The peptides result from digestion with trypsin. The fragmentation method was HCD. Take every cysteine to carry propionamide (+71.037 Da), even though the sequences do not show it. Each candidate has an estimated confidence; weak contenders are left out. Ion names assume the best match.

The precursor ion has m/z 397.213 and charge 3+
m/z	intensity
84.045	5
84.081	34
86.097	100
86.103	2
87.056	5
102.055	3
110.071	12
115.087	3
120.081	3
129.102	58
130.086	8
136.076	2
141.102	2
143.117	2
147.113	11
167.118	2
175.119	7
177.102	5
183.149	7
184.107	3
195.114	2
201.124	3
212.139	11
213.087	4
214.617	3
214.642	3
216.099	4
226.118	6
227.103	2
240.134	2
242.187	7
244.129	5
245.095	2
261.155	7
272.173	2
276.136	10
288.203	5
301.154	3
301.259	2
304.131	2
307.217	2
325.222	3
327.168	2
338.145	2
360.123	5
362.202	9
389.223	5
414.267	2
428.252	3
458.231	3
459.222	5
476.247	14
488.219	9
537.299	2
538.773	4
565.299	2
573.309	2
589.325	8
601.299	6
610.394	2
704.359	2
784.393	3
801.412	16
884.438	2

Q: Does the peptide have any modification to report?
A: Yes, the peptide has oxidation on M3.

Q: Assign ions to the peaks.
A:
* 147.113 = y1
* 261.155 = y2
* 362.202 = y3
* 476.247 = y4
* 589.325 = y5
* 704.359 = y6
* 801.412 = y7
* 538.773 = y9 2+
* 242.187 = b2
* 389.223 = b3
* 195.114 = b3 2+
* 601.299 = b5
* 301.154 = b5 2+
* 129.102 = y1-H2O
* 130.086 = y1-NH3
* 244.129 = y2-NH3
* 458.231 = y4-H2O
* 459.222 = y4-NH3
* 784.393 = y7-NH3
* 325.222 = b3-CH4SO
* 537.299 = b5-CH4SO
* 573.309 = a5
* 213.087 = internal PD
* 216.099 = internal NT
* 245.095 = internal M(+15.99)P
* 276.136 = internal KM(+15.99)
* 360.123 = internal M(+15.99)PD
* 488.219 = internal KM(+15.99)PD
* 84.081 = Imm-K-NH3
* 86.097 = Imm-L/I
* 87.056 = Imm-N

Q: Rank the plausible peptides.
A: IKM(+15.99)PDLNTNK - very strong, 99%